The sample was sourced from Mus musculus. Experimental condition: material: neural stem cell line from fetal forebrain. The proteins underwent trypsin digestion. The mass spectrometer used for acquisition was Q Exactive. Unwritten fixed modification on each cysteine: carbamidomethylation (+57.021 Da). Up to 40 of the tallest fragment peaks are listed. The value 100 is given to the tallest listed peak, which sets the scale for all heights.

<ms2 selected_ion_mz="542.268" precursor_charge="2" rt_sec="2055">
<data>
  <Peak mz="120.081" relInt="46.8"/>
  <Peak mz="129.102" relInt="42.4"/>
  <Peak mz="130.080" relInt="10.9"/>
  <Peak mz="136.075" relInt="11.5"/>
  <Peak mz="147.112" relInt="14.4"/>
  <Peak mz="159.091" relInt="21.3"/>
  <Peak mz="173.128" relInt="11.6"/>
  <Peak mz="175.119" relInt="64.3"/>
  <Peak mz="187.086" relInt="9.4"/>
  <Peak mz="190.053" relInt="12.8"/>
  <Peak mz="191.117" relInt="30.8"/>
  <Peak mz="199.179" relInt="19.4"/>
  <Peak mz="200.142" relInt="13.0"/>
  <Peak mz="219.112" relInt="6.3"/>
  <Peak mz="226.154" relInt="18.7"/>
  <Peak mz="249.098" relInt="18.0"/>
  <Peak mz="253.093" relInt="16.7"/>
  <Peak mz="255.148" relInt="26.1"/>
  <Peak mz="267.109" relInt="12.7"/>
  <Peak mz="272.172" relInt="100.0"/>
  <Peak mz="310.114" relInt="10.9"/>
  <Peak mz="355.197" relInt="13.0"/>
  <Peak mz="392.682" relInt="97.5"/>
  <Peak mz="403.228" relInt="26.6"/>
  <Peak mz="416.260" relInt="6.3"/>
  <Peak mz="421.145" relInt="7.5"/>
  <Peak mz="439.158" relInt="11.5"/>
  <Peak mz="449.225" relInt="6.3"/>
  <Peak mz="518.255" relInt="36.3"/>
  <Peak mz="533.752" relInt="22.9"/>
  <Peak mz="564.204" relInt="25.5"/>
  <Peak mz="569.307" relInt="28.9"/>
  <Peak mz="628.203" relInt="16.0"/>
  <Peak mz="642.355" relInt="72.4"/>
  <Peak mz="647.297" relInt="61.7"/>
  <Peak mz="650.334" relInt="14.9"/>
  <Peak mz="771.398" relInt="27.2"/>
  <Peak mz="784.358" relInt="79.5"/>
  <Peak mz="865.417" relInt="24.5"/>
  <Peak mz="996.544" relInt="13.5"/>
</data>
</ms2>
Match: WIHEDVER (90%)
Modifications: none
Calculated monoisotopic mass: 1082.5145 Da
Matched intensity: 49%
Bonds covered: 6 of 7
Protein match: Calumenin (Calu, O35887)
Residues: 104-111
Species: Mus musculus
Measured neutral mass: 1082.521 Da
Residues whose order the peaks leave open: V6-E7
Peaks accounted for:
- a2, 272.172
- y6^2+, 392.682
- y6, 784.358
- y1, 175.119
- y5, 647.297
- y4, 518.255
- y3, 403.228
- parent-NH3^2+, 533.752
- imm W, 159.091
- internal HE-H2O, 249.098
- internal HE, 267.109
- y7^2+, 449.225